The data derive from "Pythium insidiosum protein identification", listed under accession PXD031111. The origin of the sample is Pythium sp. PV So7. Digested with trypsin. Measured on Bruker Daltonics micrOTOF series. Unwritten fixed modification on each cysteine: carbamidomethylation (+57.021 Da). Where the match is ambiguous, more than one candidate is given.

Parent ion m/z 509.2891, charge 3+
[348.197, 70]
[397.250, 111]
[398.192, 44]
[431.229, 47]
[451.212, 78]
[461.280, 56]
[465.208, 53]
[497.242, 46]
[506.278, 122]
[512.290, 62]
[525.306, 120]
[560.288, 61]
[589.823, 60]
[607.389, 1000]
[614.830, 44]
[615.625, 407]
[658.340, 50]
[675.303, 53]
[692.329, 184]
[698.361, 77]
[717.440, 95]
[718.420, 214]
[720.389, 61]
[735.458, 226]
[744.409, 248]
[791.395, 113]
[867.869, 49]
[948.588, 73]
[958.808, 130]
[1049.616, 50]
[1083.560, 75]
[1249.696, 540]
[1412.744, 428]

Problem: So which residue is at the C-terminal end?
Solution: Lysine, i.e. K.

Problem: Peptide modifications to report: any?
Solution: Negative.

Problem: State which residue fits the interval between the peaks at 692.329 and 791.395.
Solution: The difference is 99.066, which corresponds to valine (V), residue mass 99.068.

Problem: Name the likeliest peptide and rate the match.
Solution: IYAETNVQPLHLK
Probability: 99%
Close rivals: none found

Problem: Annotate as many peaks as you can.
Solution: 348.197 -> b3, 397.250 -> y3, 525.306 -> y9++, 589.823 -> y10++, 607.389 -> y5, 675.303 -> b6-NH3, 692.329 -> b6, 698.361 -> y12-NH3++, 718.420 -> y6-NH3, 735.458 -> y6, 791.395 -> b7, 1049.616 -> y9, 1249.696 -> y11, 1412.744 -> y12

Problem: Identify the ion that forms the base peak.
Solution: m/z 607.389 is due to y5, that is, the last 5 residues (PLHLK), charge 1+.

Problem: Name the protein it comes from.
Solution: Phosphotyrosine protein phosphatase I domain-containing protein (P43SY_008290, A0AAD5M7X5, Pythium insidiosum), residues 347 to 359.